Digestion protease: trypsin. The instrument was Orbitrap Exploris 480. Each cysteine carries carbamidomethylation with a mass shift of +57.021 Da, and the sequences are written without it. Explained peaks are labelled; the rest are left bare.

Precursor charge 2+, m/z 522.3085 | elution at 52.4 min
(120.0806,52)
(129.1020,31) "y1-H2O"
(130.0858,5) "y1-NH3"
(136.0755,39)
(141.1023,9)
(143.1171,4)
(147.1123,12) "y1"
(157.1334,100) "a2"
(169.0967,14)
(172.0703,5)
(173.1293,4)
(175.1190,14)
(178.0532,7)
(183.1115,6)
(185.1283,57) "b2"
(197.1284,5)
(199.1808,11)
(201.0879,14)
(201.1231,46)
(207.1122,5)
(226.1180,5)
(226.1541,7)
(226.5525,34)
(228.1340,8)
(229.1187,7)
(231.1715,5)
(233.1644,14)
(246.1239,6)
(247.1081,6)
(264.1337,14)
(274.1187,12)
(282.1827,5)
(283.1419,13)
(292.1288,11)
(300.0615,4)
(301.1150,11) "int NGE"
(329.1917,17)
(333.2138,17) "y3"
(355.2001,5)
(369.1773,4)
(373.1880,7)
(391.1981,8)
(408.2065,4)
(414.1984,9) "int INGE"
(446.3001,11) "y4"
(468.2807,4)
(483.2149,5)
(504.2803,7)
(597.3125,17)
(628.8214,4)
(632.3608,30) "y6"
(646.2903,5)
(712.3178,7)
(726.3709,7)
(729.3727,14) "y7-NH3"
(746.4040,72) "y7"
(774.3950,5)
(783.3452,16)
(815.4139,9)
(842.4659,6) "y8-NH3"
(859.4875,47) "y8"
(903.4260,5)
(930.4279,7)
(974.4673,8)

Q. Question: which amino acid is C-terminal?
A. Lysine, i.e. K.

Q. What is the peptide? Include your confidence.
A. ALINGELSVK (99%)

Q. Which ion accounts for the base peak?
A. Ion a2 is the peak at m/z 157.1334: the first 2 residues (AL), charge 1+, minus CO.